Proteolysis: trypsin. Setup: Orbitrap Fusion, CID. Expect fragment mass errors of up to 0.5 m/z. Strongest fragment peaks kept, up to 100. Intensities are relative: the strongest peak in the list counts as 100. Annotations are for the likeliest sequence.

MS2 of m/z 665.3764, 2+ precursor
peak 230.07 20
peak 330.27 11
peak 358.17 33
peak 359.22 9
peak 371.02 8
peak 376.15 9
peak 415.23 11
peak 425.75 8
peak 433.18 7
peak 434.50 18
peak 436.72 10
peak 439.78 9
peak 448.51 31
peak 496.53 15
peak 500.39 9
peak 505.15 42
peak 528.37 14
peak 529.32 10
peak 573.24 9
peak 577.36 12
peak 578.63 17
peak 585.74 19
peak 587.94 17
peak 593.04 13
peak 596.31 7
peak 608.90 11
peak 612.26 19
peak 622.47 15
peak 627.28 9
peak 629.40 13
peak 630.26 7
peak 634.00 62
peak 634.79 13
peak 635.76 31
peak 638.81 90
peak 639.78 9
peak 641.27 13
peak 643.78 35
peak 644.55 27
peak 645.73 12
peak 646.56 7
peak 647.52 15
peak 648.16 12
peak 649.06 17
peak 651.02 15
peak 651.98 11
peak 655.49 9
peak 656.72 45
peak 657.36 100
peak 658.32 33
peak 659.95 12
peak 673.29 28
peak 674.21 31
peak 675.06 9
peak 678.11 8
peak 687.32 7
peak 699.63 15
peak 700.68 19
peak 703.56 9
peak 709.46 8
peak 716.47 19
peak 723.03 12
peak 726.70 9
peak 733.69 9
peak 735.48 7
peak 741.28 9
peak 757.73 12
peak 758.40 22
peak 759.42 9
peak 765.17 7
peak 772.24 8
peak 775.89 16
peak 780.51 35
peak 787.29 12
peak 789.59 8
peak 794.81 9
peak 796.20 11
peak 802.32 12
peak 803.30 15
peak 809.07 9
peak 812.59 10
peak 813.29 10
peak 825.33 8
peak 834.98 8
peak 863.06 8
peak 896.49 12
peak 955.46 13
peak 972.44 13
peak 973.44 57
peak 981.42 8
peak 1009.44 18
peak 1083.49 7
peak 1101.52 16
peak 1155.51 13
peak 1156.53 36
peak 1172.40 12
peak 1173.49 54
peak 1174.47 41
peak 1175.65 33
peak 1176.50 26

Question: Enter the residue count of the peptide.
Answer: Peptide length = 9 residues.

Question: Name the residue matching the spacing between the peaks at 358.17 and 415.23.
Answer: The interval measures 57.06 and matches glycine (G), residue mass 57.02.

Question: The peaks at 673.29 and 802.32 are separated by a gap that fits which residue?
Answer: Observed 129.03, residue mass 129.04, matched to glutamate (E).

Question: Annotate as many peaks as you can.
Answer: 673.29 = y5, 802.32 = y6, 972.44 = y8, 358.17 = b1, 415.23 = b2, 528.37 = b3, 657.36 = b4, 758.40 = b5, 1155.51 = b8, 741.28 = b5-NH3, 330.27 = a1, 500.39 = a3, 656.72 = prec-H2O++, 359.22 = b1 M+1, 658.32 = b4 M+1, 759.42 = b5 M+1

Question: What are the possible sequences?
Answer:
1. [+229.1629]-QGIETHLFR - 0.99

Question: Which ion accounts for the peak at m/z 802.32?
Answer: Peak m/z 802.32 -> y6: the last 6 residues (ETHLFR), charge 1+.

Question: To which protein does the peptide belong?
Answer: Beta-1-syntrophin (SNTB1, Q13884), residues 406 to 414.

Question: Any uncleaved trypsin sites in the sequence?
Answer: None.